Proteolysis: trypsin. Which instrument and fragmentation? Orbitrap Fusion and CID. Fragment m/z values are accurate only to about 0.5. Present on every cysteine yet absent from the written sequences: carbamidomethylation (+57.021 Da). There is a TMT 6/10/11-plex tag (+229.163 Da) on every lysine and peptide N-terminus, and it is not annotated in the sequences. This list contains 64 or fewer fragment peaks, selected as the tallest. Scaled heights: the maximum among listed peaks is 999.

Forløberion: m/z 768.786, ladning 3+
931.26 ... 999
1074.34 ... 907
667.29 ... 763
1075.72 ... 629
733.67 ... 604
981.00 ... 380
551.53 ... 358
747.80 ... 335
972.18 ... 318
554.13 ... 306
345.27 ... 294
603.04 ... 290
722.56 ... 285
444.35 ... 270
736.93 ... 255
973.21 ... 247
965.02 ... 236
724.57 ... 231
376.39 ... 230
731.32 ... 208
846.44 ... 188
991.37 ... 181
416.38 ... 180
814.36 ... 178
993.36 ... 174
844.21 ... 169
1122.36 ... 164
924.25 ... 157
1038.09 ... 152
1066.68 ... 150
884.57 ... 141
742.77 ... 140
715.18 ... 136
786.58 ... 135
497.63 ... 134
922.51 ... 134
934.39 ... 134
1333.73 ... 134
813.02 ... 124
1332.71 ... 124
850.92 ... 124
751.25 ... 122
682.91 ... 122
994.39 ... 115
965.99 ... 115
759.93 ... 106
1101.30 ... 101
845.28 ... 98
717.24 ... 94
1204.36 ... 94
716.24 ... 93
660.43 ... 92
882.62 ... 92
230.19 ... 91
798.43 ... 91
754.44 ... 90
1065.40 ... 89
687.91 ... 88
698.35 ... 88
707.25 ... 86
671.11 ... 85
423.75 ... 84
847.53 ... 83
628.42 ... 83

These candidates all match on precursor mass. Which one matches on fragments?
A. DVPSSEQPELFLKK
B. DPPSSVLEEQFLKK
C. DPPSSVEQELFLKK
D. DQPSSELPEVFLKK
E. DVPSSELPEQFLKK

DVPSSEQPELFLKK, option A. Series b and y, matched ions: 20 for A, 9 for B, 11 for C, 10 for D and 16 for E.

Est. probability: 99%
Fragment annotation: b1 = 345.27 | y1 = 376.39 | a2 = 416.38 | b2 = 444.35 | y4²⁺ = 497.63 | y5²⁺ = 554.13 | b4 = 628.42 | y7²⁺ = 667.29 | y8²⁺ = 731.32 | y2 = 733.67 | b12²⁺ or y9-H2O²⁺ = 786.58 | y11²⁺ = 882.62 | y12²⁺ = 931.26 | b13²⁺ = 965.02 | y13²⁺ = 981.00